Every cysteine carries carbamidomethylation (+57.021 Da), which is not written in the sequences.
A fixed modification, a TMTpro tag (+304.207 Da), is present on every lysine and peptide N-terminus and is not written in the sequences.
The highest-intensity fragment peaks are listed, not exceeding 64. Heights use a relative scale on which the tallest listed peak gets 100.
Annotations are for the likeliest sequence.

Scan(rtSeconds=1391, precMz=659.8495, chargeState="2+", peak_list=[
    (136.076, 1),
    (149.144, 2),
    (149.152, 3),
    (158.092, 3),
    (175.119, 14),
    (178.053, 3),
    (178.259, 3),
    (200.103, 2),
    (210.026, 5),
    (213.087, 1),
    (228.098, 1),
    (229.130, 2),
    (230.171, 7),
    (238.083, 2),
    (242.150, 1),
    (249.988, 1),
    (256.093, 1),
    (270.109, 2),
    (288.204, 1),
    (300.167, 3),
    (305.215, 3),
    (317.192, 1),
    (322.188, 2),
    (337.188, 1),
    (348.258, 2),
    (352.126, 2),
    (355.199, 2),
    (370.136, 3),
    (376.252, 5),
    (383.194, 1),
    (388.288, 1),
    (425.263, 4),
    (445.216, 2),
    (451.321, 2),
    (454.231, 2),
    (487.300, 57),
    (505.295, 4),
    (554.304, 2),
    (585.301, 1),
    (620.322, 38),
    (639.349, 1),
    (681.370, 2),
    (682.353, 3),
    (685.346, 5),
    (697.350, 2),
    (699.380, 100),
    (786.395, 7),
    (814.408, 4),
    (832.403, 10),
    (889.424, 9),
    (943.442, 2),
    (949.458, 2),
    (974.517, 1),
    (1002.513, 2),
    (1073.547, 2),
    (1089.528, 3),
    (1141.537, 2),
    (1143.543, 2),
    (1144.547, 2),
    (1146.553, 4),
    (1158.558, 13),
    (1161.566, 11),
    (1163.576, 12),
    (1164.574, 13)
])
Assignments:
| m/z | ion |
|---|---|
| 175.119 | y1 |
| 317.192 | y3 |
| 487.300 | y5 |
| 699.380 | y7 |
| 814.408 | y8 |
| 943.442 | y9 |
| 376.252 | b1 |
| 505.295 | b2 |
| 620.322 | b3 |
| 832.403 | b5 |
| 889.424 | b6 |
| 1002.513 | b7 |
| 1073.547 | b8 |
| 158.092 | y1-NH3 |
| 229.130 | y2-NH3 |
| 300.167 | y3-NH3 |
| 585.301 | y6-NH3 |
| 681.370 | y7-H2O |
| 682.353 | y7-NH3 |
| 348.258 | a1 |
| 974.517 | a7 |
| 213.087 | int DP |
| 242.150 | int GLA |
| 270.109 | int PDG |
| 383.194 | int PDGL |
| 454.231 | int PDGLA |
| 305.215 | intact tag |
Match: AEDPDGLAAR
Posterior probability: 99%
Could also be: none
PTMs: only the fixed ones; Formula: C49[13C]7H92N14[15N]2O20; Matched intensity: 68%; Backbone bonds with an ion: 8 of 9; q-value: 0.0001; Protein: KN motif and ankyrin repeat domain-containing protein 3 (Kank3, Q9Z1P7); Protein positions: 268-277; Organism: Mus musculus; Measured neutral mass: 1317.684 Da; Residues the ladder does not order: P4-D5

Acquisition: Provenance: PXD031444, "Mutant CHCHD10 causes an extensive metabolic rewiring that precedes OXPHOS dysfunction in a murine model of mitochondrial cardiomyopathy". Derived from Mus musculus. Sample conditions: material: heart. The proteins had been digested by trypsin. Instrument: Orbitrap Fusion Lumos, HCD.